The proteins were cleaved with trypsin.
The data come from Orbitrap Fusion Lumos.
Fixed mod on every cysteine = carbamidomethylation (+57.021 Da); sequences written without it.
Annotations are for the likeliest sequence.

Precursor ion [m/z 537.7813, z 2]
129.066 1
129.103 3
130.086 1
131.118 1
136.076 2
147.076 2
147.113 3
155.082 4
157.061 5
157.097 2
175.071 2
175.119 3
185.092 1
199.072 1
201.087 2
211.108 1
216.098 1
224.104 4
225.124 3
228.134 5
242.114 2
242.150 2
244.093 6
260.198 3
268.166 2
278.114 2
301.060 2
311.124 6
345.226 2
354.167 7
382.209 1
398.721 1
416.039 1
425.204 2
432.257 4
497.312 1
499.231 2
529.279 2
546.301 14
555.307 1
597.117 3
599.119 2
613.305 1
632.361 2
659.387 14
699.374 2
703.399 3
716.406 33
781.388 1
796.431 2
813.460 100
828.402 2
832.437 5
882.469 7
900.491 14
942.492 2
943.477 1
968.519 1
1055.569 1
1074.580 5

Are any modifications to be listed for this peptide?
Negative.

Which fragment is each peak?
y1 +R 175.119, y3 +GI 345.226, y4 +S 432.257, y5 +N 546.301, y6 +L 659.387, y7 +G 716.406, y8 +P 813.460, y9 +S 900.491, b2 +SS 175.071, y5-NH3 529.279, y7-NH3 699.374, y8-NH3 796.431, y8-NH3^2+ 398.721, b2-H2O 157.061, b3-H2O 244.093, a2 147.076, int. PG 155.082, int. SP-CO 157.097, int. SP 185.092, int. SPG-H2O 224.104, int. LN 228.134, int. SPG 242.114, int. PGL 268.166, int. PGLN 382.209

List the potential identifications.
SSSPGLNSGIR
Certainty: confident

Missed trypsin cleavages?
Zero missed sites.

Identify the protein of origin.
Uncharacterized protein (g.7093, A0A1B6FEJ7, Cuerna arida), residues 113 to 123.

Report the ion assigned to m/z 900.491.
You are looking at y9 at m/z 900.491, which corresponds to the last 9 residues (SPGLNSGIR), charge 1+.

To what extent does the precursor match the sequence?
The calculated m/z is 537.7805, so the error is +1.4 ppm.